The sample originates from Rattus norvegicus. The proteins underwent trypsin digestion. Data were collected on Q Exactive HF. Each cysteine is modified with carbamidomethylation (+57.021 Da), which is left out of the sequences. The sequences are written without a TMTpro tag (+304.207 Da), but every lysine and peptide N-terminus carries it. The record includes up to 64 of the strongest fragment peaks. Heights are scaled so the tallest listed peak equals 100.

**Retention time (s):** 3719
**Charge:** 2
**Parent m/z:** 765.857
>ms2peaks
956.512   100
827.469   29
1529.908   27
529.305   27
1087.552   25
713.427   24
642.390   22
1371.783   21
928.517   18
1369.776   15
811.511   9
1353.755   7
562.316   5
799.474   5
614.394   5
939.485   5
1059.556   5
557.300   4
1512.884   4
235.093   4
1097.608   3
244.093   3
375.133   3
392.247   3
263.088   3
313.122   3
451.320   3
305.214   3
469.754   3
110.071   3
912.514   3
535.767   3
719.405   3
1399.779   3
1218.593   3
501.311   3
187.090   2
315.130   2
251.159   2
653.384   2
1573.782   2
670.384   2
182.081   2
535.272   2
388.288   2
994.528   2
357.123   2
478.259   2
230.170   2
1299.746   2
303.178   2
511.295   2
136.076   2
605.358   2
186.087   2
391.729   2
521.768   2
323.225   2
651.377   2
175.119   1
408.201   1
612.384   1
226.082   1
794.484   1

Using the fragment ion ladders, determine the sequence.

Precursor m/z 765.857, charge 2+, neutral mass 1529.699 Da.

Take a proton (1.007) as the start and read the b series from the N-terminus:
b1 392.247: +391.240 = S with the terminal +304.21
b2 529.305: +137.058 = H
b3 642.390: +113.085 = L/I
b4 713.427: +71.037 = A
b5 827.469: +114.042 = N
b6 956.512: +129.043 = E
b7 1087.552: +131.040 = M
b8 1218.593: +131.041 = M
Difference between MH+ less water and the last b ion: 294.10 = possibly F + M(+15.99), or M + Y

Putting the steps together: SHLANEMM[294.10]. This is not a full sequence. L = Leu or Ile.

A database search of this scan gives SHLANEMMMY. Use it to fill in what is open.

Gap 294.10 -> MY (294.104)
The peptide's calculated mass is 1529.700 Da.

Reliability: 0.99
Annotation: y1 182.081; y2 313.122; b1 392.247; b2 529.305; b3 642.390; b4 713.427; b5 827.469; b6 956.512; b7 1087.552; b8 1218.593; b2-H2O 511.295; b6-NH3 939.485; b6-H2O^2+ 469.754; b7-H2O^2+ 535.272; b7-NH3^2+ 535.767; a2 501.311; a3 614.394; a5 799.474; a6 928.517; a7 1059.556; AN internal 186.087; NE-H2O internal 226.082; MM-CO internal 235.093; NE internal 244.093; MM internal 263.088; ANE internal 315.130; NEM-H2O internal 357.123; NEM internal 375.133; immonium H 110.071; immonium Y 136.076; tag ion 305.214